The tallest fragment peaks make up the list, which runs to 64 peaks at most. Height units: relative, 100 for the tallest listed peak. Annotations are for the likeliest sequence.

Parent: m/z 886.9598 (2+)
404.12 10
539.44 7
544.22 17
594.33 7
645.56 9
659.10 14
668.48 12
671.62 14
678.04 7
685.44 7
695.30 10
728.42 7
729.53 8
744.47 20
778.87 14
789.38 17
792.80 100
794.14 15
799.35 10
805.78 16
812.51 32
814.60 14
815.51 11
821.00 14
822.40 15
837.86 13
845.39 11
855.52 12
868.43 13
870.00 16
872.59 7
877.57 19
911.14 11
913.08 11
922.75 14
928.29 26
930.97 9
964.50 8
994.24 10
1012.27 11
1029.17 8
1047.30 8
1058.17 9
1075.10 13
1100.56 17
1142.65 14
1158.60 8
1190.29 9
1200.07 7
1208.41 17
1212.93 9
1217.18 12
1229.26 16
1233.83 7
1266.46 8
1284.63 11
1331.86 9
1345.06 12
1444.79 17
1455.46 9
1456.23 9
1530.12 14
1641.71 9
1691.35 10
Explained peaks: y5 at 544.22; y7 at 744.47; y8 at 845.39; b8 at 928.29; b9-NH3 at 1012.27; b10 at 1100.56; y12-H2O at 1266.46; y12 at 1284.63; b13 at 1455.46; b15 at 1641.71
Best match: FINNPDNITAELLEGL
ID confidence: near certain, 99%
Formula: C79H125N19O27 | Precursor error: +3.3 ppm | Matched intensity: 16% | Bond coverage: 7 of 15 | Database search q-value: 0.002 | Order not fixed by the main ion series: F1-N4, P5-I8, E14-G15

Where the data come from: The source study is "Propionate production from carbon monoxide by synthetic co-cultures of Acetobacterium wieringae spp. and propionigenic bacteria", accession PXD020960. Organisms in this study: Acetobacterium wieringae and Anaerotignum neopropionicum DSM 3847. Recorded for this sample: strain: Acetobacterium wieringae strain JM + Anaerotignum neopropionicum DSM 3847; material: cell pellet; treatment: carbon monoxide with 20 mM acetate; medium: basal medium with 1 mM formate, 0.1 g/L yeast extract, 20 mM acetate, CO/N2/CO2 (50:30:20) headspace; time: day 15; extract: SDS lysate, in-gel trypsin digest; fraction: gel slice 2. The peptides come from proteins digested with trypsin. Acquisition details: instrument LTQ Orbitrap, fragmentation CID. MS2 resolution: low (0.5 m/z tolerance).